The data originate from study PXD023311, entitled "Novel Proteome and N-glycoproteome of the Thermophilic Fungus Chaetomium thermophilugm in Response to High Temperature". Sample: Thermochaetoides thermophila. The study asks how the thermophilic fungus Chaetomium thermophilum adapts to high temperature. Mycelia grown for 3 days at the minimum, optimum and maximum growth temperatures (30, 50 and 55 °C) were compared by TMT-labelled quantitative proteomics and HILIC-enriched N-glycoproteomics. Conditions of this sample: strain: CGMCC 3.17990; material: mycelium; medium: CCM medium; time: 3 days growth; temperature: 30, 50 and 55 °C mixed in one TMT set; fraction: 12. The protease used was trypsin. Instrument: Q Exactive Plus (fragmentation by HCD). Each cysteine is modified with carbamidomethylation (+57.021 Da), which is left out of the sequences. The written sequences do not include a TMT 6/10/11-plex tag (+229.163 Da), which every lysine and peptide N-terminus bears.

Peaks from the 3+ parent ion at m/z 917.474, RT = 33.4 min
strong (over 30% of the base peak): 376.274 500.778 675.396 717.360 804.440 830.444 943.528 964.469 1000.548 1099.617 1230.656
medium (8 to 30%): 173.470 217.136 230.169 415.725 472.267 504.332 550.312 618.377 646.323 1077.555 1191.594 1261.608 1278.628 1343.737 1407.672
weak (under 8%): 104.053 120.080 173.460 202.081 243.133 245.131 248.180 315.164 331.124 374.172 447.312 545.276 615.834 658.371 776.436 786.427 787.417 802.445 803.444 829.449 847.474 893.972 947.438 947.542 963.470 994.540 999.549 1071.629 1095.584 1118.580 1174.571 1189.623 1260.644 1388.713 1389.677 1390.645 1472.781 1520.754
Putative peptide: EGETAIIGVMIESNLCEGNQK, firm, 98%
Mods: only the fixed ones; Molecular formula: C110[13C]8H198N28[15N]2O40S2; Calculated monoisotopic mass: 2749.4032 Da; Intensity explained: 76%; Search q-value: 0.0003; Protein: Phospho-2-dehydro-3-deoxyheptonate aldolase (CTHT_0044960, G0S988); Location: 298-318; Precursor neutral mass: 2749.400 Da; Stretches of unproven order: E1-E3
Fragment ions:
104.053	Imm-M
202.081	SN internal
217.136	MI-CO internal
230.169	whole tag
243.133	IE internal
245.131	MI internal
315.164	SNL internal
331.124	ESN internal
374.172	MIE internal
376.274	y1
504.332	y2
545.276	b3
618.377	y3
646.323	b4
658.371	y4-NH3
675.396	y4
717.360	b5
786.427	y5-H2O
787.417	y5-NH3
802.445	a6
804.440	y5
830.444	b6
943.528	b7
947.438	y6-NH3
964.469	y6
1000.548	b8
1071.629	a9
1077.555	y7
1099.617	b9
1174.571	y8-NH3
1191.594	y8
1230.656	b10
1261.608	y9-NH3
1278.628	y9
1343.737	b11
1390.645	y10-NH3
1407.672	y10
1472.781	b12
1520.754	y11
Another precursor seems to contribute: SATSVTAFTPGIQAASTWDVELIR, 3+, precursor 917.49. Ions: b6 776.436, b7 847.474, b8 994.540, b9 1095.584, y9 1118.580, y10 1189.623, y12 1388.713